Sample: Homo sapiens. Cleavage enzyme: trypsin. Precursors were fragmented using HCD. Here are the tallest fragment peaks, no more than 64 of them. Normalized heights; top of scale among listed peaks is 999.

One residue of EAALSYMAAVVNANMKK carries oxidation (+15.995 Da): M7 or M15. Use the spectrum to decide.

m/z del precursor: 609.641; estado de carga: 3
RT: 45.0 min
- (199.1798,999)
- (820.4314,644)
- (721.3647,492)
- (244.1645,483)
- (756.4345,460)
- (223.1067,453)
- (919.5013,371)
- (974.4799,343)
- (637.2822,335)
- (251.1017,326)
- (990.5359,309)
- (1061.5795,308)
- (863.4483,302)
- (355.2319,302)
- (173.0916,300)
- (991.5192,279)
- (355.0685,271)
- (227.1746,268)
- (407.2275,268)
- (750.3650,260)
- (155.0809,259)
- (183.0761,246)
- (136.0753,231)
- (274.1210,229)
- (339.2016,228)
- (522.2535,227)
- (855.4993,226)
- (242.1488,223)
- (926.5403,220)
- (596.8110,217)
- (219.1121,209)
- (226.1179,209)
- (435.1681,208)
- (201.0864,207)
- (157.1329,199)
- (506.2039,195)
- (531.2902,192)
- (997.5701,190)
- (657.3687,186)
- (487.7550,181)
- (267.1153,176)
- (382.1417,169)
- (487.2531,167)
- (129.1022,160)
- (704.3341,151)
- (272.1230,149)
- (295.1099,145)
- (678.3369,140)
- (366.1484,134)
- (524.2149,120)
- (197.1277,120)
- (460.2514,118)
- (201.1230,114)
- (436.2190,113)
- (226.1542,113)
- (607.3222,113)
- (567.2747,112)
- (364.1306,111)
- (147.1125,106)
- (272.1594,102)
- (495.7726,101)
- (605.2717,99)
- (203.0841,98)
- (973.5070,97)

EAALSYMAAVVNANM(+15.99)KK, with M15 as the site. y6 at 721.3647, y7 at 820.4314 and y8 at 919.5013 will fit M15 but will not fit M7.

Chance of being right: 0.99
Annotated peaks: 820.4314 -> y7; 721.3647 -> y6; 756.4345 -> y7-CH4SO; 919.5013 -> y8; 990.5359 -> y9; 1061.5795 -> y10; 173.0916 -> a2; 183.0761 -> b2-H2O; 136.0753 -> imm(Y); 274.1210 -> internal-MAA; 855.4993 -> y8-CH4SO; 242.1488 -> internal-AAV; 926.5403 -> y9-CH4SO; 596.8110 -> y11++; 201.0864 -> b2; 531.2902 -> y10++; 997.5701 -> y10-CH4SO; 657.3687 -> y6-CH4SO; 382.1417 -> internal-SYM; 129.1022 -> y1-H2O; 704.3341 -> y6-NH3; 272.1230 -> b3; 678.3369 -> y12++; 366.1484 -> internal-YMA; 460.2514 -> y8++; 607.3222 -> y5; 364.1306 -> internal-SYM-H2O; 147.1125 -> y1; 272.1594 -> internal-ALS; 495.7726 -> y9++; 973.5070 -> y9-NH3